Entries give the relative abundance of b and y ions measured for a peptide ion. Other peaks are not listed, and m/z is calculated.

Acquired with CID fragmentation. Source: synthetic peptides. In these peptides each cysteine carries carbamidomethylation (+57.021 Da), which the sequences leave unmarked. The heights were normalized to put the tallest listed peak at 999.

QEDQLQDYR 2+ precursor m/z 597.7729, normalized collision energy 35
175.119 38 y1+
258.108 51 b2+
291.138 1 y4++
338.182 999 y2+
347.680 1 y5++
373.135 135 b3+
411.709 21 y6++
453.209 831 y3+
469.222 82 y7++
501.194 35 b4+
533.744 8 y8++
581.268 851 y4+
614.278 57 b5+
694.352 457 y5+
742.337 55 b6+
822.410 99 y6+
857.364 319 b7+
937.437 236 y7+
1020.427 26 b8+
1066.480 10 y8+

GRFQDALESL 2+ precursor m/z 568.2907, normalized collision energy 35
214.130 11 b2+
219.134 299 y2+
338.164 3 b6++
348.177 121 y3+
361.198 6 b3+
394.706 31 b7++
459.227 145 b8++
461.261 61 y4+
489.257 162 b4+
502.743 999 b9++
532.298 37 y5+
539.780 6 y9++
604.284 56 b5+
647.325 31 y6+
675.321 125 b6+
775.383 4 y7+
788.405 440 b7+
917.448 684 b8+
922.452 19 y8+
1004.480 79 b9+

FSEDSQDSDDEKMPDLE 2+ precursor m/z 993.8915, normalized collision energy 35
364.150 17 b3+
376.171 9 y3+
473.224 820 y4+
479.177 94 b4+
546.232 6 y9++
566.209 33 b5+
589.748 15 y10++
604.265 278 y5+
647.261 5 y11++
692.263 18 b12++
694.268 79 b6+
711.290 23 y12++
732.360 343 y6+
754.807 22 y13++
757.783 66 b13++
806.309 45 b14++
809.295 175 b7+
812.320 61 y14++
861.402 267 y7+
863.823 447 b15++
876.841 90 y15++
896.327 45 b8+
976.429 637 y8+
1011.354 77 b9+
1091.456 150 y9+
1126.381 221 b10+
1178.488 257 y10+
1255.423 245 b11+
1293.515 241 y11+
1383.518 276 b12+
1421.574 36 y12+
1508.606 131 y13+
1514.559 999 b13+
1611.612 3 b14+
1623.633 50 y14+
1726.638 65 b15+
1752.675 3 y15+
1839.723 5 b16+

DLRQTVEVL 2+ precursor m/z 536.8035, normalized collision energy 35
229.118 26 b2+
231.170 75 y2+
257.143 1 b4++
307.666 1 b5++
357.201 12 b6++
360.213 56 y3+
385.219 28 b3+
459.281 17 y4+
471.256 999 b8++
479.290 12 y8++
513.278 27 b4+
560.329 5 y5+
614.326 34 b5+
688.388 14 y6+
713.394 223 b6+
842.437 349 b7+
844.489 27 y7+
941.505 139 b8+
957.573 1 y8+

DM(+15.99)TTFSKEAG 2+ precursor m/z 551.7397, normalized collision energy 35
246.127 16 y5++
263.070 92 b2+
276.119 10 y3+
319.661 1 y6++
364.117 48 b3+
370.185 1 y7++
404.214 49 y4+
414.184 11 b7++
465.165 56 b4+
478.705 120 b8++
491.246 180 y5+
494.226 25 y9++
514.224 999 b9++
612.233 30 b5+
638.314 158 y6+
699.265 30 b6+
739.362 100 y7+
827.360 32 b7+
840.410 178 y8+
956.403 182 b8+
987.445 1 y9+
1027.440 3 b9+

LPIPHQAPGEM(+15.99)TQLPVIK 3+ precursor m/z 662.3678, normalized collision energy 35
211.144 59 b2+
228.663 114 y4++
260.197 52 y2+
285.205 5 y5++
324.228 70 b3+
343.703 37 b6++
349.234 4 y6++
359.265 30 y3+
379.221 19 b7++
399.758 46 y7++
421.281 6 b4+
427.748 59 b8++
456.259 999 b9++
456.318 999 y4+
473.276 94 y8++
520.780 109 b10++
537.797 10 y9++
558.340 52 b5+
566.308 2 y10++
569.402 215 y5+
594.298 247 b11++
614.834 941 y11++
644.821 267 b12++
650.352 775 y12++
686.398 159 b6+
697.461 157 y6+
708.851 185 b13++
714.382 53 y13++
757.436 473 b7+
765.393 518 b14++
782.911 30 y14++
798.508 235 y7+
813.919 30 b15++
831.438 250 y15++
854.488 88 b8+
863.453 141 b16++
887.980 223 y16++
911.510 106 b9+
919.995 368 b17++
936.506 117 y17++
945.544 88 y8+
1040.552 92 b10+
1074.586 12 y9+
1131.608 13 y10+
1187.588 27 b11+
1228.661 36 y11+
1288.635 3 b12+
1299.698 36 y12+
1427.756 2 y13+
1529.778 7 b14+

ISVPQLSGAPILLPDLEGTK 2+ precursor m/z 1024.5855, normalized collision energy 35
300.192 1 b3+
305.182 7 y3+
397.245 3 b4+
434.225 11 y4+
525.303 12 b5+
547.309 40 y5+
598.350 1 y11++
638.387 25 b6+
662.336 11 y6+
662.380 11 y13++
725.419 17 b7+
759.388 702 y7+
762.438 9 y15++
782.441 11 b8+
826.467 10 y16++
853.478 145 b9+
872.472 231 y8+
924.527 191 y18++
950.531 6 b10+
968.044 5 y19++
985.556 160 y9+
1063.615 44 b11+
1098.641 13 y10+
1176.699 82 b12+
1195.693 999 y11+
1266.730 92 y12+
1289.783 171 b13+
1323.752 253 y13+
1386.836 4 b14+
1410.784 238 y14+
1501.862 10 b15+
1523.868 58 y15+
1614.947 8 b16+
1651.927 5 y16+
1743.989 18 b17+
1748.979 29 y17+
1801.011 1 b18+
1902.058 5 b19+

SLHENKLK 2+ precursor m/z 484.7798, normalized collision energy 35
147.113 22 y1+
201.123 21 b2+
234.116 1 b4++
260.197 34 y2+
291.138 1 b5++
316.192 1 y5++
338.182 91 b3+
355.185 6 b6++
384.722 999 y6++
388.292 12 y3+
411.727 36 b7++
441.264 54 y7++
467.225 126 b4+
502.335 73 y4+
581.268 26 b5+
631.377 217 y5+
709.363 70 b6+
768.436 152 y6+
822.447 136 b7+
881.520 1 y7+

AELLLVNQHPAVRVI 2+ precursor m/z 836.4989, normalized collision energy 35
314.171 96 b3+
387.271 155 y3+
396.248 7 y7++
427.255 72 b4+
460.277 12 y8++
486.340 53 y4+
517.299 26 y9++
540.339 91 b5+
557.377 48 y5+
558.314 50 b10++
566.833 33 y10++
623.375 85 y11++
639.408 45 b6+
643.367 24 b12++
654.430 999 y6+
679.917 136 y12++
721.417 296 b13++
736.459 176 y13++
753.451 28 b7+
770.952 915 b14++
791.489 450 y7+
881.509 66 b8+
919.547 166 y8+
1018.568 420 b9+
1033.590 499 y9+
1115.621 55 b10+
1132.659 246 y10+
1186.658 76 b11+
1245.743 130 y11+
1285.726 192 b12+
1358.827 33 y12+
1441.827 3 b13+
1471.911 7 y13+
1540.896 5 b14+